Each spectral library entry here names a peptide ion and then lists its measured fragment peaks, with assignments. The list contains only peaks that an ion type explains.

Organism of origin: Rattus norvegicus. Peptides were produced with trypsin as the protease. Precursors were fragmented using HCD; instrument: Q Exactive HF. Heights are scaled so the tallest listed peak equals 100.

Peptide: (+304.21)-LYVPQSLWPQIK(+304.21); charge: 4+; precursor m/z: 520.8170
1) 136.076 <27> immonium Y
2) 159.092 <37> immonium W
3) 197.128 <4> internal-VP
4) 198.087 <3> internal-QS-H2O
5) 198.124 <9> internal-PQ-CO
6) 216.098 <6> internal-QS
7) 226.118 <59> internal-PQ
8) 263.139 <2> internal-YV
9) 295.140 <22> internal-PQS-H2O
10) 305.214 <24> tag ion
11) 311.171 <4> internal-QSL-H2O
12) 313.150 <30> internal-PQS
13) 329.182 <4> internal-QSL
14) 339.202 <3> internal-PQI
15) 386.748 <5> y4-NH3++
16) 390.303 <24> a1+
17) 395.261 <3> y4++
18) 412.198 <2> internal-WPQ
19) 418.298 <100> b1+
20) 426.234 <10> internal-PQSL
21) 451.319 <69> y1+
22) 553.367 <16> a2+
23) 564.404 <37> y2+
24) 581.361 <92> b2+
25) 612.315 <6> internal-PQSLW
26) 652.436 <6> a3+
27) 675.436 <11> y3-NH3+
28) 680.429 <38> b3+
29) 692.462 <3> y3+
30) 789.515 <18> y4+
31) 974.560 <2> b6-H2O+
Chance of being right: 0.99